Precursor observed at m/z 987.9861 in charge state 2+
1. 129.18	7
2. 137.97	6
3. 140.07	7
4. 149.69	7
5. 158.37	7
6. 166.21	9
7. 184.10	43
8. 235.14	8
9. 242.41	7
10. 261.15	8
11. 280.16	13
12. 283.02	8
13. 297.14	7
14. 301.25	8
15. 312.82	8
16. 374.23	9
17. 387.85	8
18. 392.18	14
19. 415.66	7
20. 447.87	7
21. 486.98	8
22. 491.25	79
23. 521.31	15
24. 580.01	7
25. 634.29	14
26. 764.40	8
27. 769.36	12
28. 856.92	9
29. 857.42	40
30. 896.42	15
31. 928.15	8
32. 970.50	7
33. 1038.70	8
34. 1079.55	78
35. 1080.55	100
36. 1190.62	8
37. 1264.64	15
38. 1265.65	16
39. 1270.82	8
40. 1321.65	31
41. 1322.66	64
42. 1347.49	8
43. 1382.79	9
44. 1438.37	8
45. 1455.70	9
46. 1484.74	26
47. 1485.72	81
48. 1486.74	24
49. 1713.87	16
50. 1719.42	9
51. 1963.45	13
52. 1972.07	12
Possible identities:
1. VYK(+100.02)YGGQPFANEFLNK (0.99)
Calculated mass: 1973.9523 Da; Protein: Mitochondrial GTP/GDP carrier protein 1 (GGC1, P38988); Residues: 87-102; Neutral mass: 1973.958 Da; Residues whose order the peaks leave open: V1-Y2, G6-Q7, P8-A10, N11-E12, N15-K16
Fragment annotation: 261.15 = y2, 374.23 = y3, 521.31 = y4, 764.40 = y6, 1079.55 = y9, 1264.64 = y11, 1321.65 = y12, 1484.74 = y13, 856.92 = y14²⁺, 491.25 = b3, 896.42 = b7, 235.14 = a2, 1080.55 = y9+i, 1265.65 = y11+i

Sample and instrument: Sample origin: Saccharomyces cerevisiae. The study maps lysine succinylation of proteins in purified mitochondria of Saccharomyces cerevisiae. Mitoplasts from wild type and an LSC1 deletion strain (succinyl-CoA ligase subunit) were analysed in biological triplicates, with anti-succinyllysine enrichment and a protein background aliquot. Recorded for this sample: material: mitochondria (mitoplasts); genotype: wild type; extract: anti-succinyllysine enrichment. Protease for the digest: trypsin. How were the spectra acquired? On LTQ Orbitrap Elite, using HCD.